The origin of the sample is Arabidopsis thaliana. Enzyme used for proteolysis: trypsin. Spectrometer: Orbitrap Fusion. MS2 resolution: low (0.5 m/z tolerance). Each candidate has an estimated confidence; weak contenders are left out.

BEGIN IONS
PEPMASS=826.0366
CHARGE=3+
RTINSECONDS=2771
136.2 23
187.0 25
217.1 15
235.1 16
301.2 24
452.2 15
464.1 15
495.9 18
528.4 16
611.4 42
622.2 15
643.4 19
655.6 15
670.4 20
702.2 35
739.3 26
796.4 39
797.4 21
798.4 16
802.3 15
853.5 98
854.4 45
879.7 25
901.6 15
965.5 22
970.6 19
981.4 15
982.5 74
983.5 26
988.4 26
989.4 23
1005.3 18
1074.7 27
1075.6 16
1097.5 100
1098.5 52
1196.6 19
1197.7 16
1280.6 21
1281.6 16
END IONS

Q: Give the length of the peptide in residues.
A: 23 amino acid residues.

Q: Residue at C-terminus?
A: It is lysine (K).

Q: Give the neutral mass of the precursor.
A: First m/z − 1.00728, then × 3: 2475.088 Da.

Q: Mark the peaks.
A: 301.2 (y3), 464.1 (y4), 611.4 (y5), 739.3 (y7), 796.4 (y8), 853.5 (y9), 982.5 (y10), 1097.5 (y11), 1196.6 (y12), 187.0 (b2), 988.4 (b9), 1280.6 (b11), 136.2 (Y immonium), 797.4 (y8 iso1), 854.4 (y9 iso1), 983.5 (y10 iso1), 1098.5 (y11 iso1), 1197.7 (y12 iso1), 1281.6 (b11 iso1)

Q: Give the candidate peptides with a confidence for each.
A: DALDDKGWSYEVDEGGGAFYGPK
Match probability: 99%

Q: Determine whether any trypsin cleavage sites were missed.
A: Uncut after K6; total 1.

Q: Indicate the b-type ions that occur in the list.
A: b2, b9 and b11.

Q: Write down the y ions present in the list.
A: y3, y4, y5, y7, y8, y9, y10, y11 and y12.

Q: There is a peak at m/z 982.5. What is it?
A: The ion y10 gives the peak at m/z 982.5; it corresponds to the last 10 residues (EGGGAFYGPK), charge 1+.